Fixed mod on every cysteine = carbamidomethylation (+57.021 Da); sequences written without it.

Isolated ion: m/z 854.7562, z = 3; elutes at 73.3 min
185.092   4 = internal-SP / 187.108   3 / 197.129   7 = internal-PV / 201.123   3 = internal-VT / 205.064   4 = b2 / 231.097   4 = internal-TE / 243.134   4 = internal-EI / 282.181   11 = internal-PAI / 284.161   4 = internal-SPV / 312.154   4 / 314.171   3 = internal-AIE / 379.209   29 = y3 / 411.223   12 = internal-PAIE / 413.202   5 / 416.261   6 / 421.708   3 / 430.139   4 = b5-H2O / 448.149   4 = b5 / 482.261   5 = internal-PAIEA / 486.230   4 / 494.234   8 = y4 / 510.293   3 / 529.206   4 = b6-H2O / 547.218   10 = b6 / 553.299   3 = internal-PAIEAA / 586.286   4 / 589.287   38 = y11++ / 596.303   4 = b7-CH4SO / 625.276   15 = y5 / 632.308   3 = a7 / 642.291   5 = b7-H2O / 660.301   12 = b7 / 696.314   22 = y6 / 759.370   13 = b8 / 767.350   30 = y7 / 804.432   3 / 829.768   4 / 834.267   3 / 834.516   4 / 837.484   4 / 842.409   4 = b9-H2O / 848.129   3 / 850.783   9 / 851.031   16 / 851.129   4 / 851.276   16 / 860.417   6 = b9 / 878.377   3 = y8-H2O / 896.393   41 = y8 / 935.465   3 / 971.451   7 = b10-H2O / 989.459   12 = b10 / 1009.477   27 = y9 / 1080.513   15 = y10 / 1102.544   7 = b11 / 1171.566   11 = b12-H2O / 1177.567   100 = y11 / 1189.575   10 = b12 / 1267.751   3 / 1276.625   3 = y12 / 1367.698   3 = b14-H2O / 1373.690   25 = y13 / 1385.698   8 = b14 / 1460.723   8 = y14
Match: GM[Oxidation]GADVIVTEISPVPAIEAAMDGFR
Probability correct: 0.99
Mods: oxidation on M2; Calculated mass: 2561.2506 Da; Error: -1.5 ppm; Bonds covered: 19 of 24; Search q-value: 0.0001; Protein's organism: Synechocystis sp.; Neutral mass: 2561.247 Da; Order taken from the database: G1-M2, G3-D5, G23-R25

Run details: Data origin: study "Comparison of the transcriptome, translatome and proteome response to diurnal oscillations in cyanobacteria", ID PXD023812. The sample analysed here came from Synechocystis sp. PCC 6803 substr. GT-I. Enzymatic digestion was performed using trypsin. Measured on Q Exactive HF (HCD).